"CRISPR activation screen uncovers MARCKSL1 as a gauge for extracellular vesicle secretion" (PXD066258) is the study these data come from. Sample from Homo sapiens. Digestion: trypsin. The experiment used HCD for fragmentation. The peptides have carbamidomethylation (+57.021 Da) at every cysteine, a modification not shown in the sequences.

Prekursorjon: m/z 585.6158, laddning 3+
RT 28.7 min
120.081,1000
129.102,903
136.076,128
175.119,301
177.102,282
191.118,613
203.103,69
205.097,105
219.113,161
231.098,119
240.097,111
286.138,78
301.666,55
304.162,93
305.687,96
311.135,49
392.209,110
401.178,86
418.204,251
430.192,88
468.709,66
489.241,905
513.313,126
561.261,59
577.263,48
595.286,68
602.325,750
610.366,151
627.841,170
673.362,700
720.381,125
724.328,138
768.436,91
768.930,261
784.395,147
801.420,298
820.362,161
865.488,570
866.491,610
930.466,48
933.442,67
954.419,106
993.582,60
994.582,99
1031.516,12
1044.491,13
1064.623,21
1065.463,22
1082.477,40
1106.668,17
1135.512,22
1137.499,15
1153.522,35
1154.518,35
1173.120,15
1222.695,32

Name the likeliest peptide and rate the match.
GFKFDETEQALANER
Confidence: 0.99

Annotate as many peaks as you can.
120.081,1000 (imm F)
129.102,903 (?)
136.076,128 (?)
175.119,301 (y1)
177.102,282 (a2)
191.118,613 (?)
203.103,69 (ET-CO internal)
205.097,105 (b2)
219.113,161 (?)
231.098,119 (ET internal)
240.097,111 (?)
286.138,78 (?)
301.666,55 (y5++)
304.162,93 (y2)
305.687,96 (?)
311.135,49 (?)
392.209,110 (y7-H2O++)
401.178,86 (y3-NH3)
418.204,251 (y3)
430.192,88 (TEQA internal)
468.709,66 (b8-H2O++)
489.241,905 (y4)
513.313,126 (?)
561.261,59 (?)
577.263,48 (b10++)
595.286,68 (b5)
602.325,750 (y5)
610.366,151 (?)
627.841,170 (?)
673.362,700 (y6)
720.381,125 (?)
724.328,138 (b6)
768.436,91 (?)
768.930,261 (?)
784.395,147 (y7-NH3)
801.420,298 (y7)
820.362,161 (?)
865.488,570 (?)
866.491,610 (?)
930.466,48 (y8)
933.442,67 (?)
954.419,106 (b8)
993.582,60 (?)
994.582,99 (?)
1031.516,12 (y9)
1044.491,13 (?)
1064.623,21 (?)
1065.463,22 (?)
1082.477,40 (b9)
1106.668,17 (?)
1135.512,22 (b10-H2O)
1137.499,15 (?)
1153.522,35 (b10)
1154.518,35 (b10 M+1)
1173.120,15 (?)
1222.695,32 (?)